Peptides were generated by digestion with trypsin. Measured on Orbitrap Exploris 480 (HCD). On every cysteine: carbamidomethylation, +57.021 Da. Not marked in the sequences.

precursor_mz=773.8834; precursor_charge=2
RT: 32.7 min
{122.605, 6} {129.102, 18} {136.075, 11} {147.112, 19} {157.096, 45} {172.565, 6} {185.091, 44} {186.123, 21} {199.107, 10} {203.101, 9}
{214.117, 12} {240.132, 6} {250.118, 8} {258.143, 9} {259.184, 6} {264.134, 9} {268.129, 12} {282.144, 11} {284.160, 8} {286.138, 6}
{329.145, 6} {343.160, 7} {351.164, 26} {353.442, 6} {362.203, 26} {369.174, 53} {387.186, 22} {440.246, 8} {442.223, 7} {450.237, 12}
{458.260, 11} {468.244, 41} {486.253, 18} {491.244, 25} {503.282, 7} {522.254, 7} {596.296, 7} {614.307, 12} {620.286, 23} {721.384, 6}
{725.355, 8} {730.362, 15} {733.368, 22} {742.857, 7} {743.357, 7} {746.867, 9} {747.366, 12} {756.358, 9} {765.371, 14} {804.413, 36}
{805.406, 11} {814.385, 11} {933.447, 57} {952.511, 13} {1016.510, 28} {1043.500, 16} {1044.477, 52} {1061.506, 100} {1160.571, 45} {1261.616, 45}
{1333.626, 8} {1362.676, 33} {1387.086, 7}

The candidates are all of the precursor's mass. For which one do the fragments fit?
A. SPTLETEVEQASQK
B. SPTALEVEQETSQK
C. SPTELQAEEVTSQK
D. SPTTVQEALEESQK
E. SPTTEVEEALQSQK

Selected: D, SPTTVQEALEESQK. For the b and y ions, the match counts are 7 for A, 7 for B, 7 for C, 19 for D and 9 for E.

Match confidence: near certain, 99%
Matched peaks: y1-H2O 129.10, y1 147.11, a2 157.10, b2 185.09, PT internal 199.11, TT internal 203.10, a3 258.14, b3-H2O 268.13, b3 286.14, QEA internal 329.15, y3 362.20, b4-H2O 369.17, b4 387.19, a5 458.26, b5-H2O 468.24, b5 486.25, y4 491.24, y9-H2O++ 522.25, b6-H2O 596.30, b6 614.31, y5 620.29, y13++ 730.36, y6 733.37, b7 743.36, p-NH3++ 765.37, y7 804.41, b8 814.39, y8 933.45, y9-H2O 1043.50, y9-NH3 1044.48, y9 1061.51, y10 1160.57, y11 1261.62, y12 1362.68